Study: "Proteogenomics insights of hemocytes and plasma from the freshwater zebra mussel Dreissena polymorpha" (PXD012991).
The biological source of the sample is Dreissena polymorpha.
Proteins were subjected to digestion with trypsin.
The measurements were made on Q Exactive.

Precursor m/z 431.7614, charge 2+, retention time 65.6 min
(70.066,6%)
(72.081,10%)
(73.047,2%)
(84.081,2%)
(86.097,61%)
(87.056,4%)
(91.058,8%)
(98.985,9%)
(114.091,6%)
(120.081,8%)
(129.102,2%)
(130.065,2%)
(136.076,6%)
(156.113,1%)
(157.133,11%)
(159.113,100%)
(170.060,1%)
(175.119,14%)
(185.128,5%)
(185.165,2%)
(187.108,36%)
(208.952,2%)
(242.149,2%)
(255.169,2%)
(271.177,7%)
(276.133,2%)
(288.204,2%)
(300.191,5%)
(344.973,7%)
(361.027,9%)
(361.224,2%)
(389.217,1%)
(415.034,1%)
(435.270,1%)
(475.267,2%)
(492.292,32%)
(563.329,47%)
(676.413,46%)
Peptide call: SVLAGFLR
Posterior probability: 99%
Modified residues: none | Theoretical neutral mass: 861.5072 Da | Precursor mass error: +1.2 ppm | Bond coverage: 6 of 7 | Protein: EMC1 first beta-propeller domain-containing protein (DPMN_125826, A0A9D4JXJ8) | Species: Dreissena polymorpha | Precursor neutral mass: 861.508 Da
Peak assignments:
175.119,y1
288.204,y2
435.270,y3
492.292,y4
563.329,y5
676.413,y6
187.108,b2
300.191,b3
271.177,y2-17
475.267,y4-17
159.113,a2
157.133,internal LA-28
185.128,internal LA
242.149,internal LAG
276.133,internal AGF
389.217,internal LAGF
72.081,Imm-V
86.097,Imm-L/I
120.081,Imm-F